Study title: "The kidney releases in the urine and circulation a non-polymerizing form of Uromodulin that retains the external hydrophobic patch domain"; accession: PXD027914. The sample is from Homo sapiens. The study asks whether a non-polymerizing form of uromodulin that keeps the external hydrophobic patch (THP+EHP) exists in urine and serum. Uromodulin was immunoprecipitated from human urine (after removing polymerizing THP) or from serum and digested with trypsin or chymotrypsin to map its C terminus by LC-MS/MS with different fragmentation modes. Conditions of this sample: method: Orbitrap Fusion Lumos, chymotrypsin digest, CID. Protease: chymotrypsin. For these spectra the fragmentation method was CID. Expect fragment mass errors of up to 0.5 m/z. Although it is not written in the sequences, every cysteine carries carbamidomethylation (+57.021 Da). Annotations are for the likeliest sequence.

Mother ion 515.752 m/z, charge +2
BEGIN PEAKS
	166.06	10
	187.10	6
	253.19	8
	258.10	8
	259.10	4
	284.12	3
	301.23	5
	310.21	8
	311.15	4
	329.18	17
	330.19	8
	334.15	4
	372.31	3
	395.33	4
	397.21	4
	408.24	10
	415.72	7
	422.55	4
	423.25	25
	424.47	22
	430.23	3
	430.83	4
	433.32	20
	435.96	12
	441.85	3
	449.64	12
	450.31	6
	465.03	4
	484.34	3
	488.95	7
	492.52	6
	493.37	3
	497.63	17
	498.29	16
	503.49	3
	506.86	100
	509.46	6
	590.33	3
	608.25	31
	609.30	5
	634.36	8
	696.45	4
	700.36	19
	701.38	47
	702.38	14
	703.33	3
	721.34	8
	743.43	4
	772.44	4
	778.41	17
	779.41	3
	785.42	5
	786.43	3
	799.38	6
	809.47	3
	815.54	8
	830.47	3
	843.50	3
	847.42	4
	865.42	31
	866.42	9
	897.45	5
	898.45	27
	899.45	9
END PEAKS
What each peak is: y1 +F = 166.06, y2 +S = 253.19, y4 +SG = 397.21, y6 +PN = 608.25, b4 = 423.25, b6 +PN = 634.36, b8 +SG = 778.41, b9 +S = 865.42, b9(2+) = 433.32, y6-H2O = 590.33, b9-H2O = 847.42, a4 = 395.33, y7 or b7 = 721.34, precursor-H2O(2+) = 506.86, y6 13C = 609.30, b8 13C = 779.41, b9 13C = 866.42
Proposed peptide: ATHIPNSGSF - very high
Mods: none; Intensity explained: 43%; Bonds covered: 4 of 9; Source protein: Sushi domain-containing protein 2 (SUSD2, Q9UGT4); Protein positions: 221-230; Order not shown by the fragments: A1-I4, P5-N6, S7-G8